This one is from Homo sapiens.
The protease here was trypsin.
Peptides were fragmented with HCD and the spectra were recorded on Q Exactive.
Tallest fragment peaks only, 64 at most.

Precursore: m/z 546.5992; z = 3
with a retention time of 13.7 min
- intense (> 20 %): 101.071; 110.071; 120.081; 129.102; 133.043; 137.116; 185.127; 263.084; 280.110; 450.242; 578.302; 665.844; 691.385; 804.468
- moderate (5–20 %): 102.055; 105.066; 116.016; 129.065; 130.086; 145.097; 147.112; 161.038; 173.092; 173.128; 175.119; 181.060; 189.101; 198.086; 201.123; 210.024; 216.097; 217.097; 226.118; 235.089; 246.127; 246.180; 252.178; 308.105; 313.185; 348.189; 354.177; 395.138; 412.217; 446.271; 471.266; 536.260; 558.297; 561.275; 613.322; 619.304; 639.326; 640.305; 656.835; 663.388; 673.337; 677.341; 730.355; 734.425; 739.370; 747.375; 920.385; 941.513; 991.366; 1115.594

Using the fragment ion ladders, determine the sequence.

With m/z 546.5992 and charge 3+, the precursor has a neutral mass of 1636.776 Da.

Reading from the C-terminal end, the y series starts at water plus a proton (19.018):
y1 185.127: +166.109 = R(+10.01)
y2 313.185: +128.058 = Q
y3 450.242: +137.057 = H
y4 578.302: +128.060 = Q
y5 691.385: +113.083 = L/I
y6 804.468: +113.083 = L/I
y7 941.513: +137.045 = H
y9 1115.594: +174.081 = maybe S + S
Spacing between the final y ion and MH+: 522.19 = an unassigned stretch

Start at 1.007 (a proton) and follow the b series from the N-terminus:
b2 308.105: +307.098 = a gap, perhaps C(+57.02) + F
b3 395.138: +87.033 = S

Joining the ladders at b 395.138 and y 1115.594: 128.06 = Q

That gives [gap 307.098]SQ[gap 174.081]HLLQHQR[+10.0083]; these steps do not settle the rest. I and L are not distinguished.

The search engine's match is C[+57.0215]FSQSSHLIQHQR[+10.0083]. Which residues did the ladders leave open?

307.098 = C[+57.0215]F (calculated 307.099)
174.081 = SS (calculated 174.064)
Peptide mass: 1636.777 Da (calculated).

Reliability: 0.99
Matched peaks:
m/z 185.127: y1
m/z 313.185: y2
m/z 450.242: y3
m/z 578.302: y4
m/z 691.385: y5
m/z 804.468: y6
m/z 941.513: y7
m/z 471.266: y7++
m/z 1115.594: y9
m/z 558.297: y9++
m/z 665.844: y11++
m/z 739.370: y12++
m/z 308.105: b2
m/z 395.138: b3
m/z 561.275: y4-NH3
m/z 613.322: y10-H2O++
m/z 656.835: y11-H2O++
m/z 133.043: a1
m/z 280.110: a2
m/z 198.086: internal SQ-H2O
m/z 216.097: internal SQ
m/z 101.071: imm Q
m/z 110.071: imm H
m/z 120.081: imm F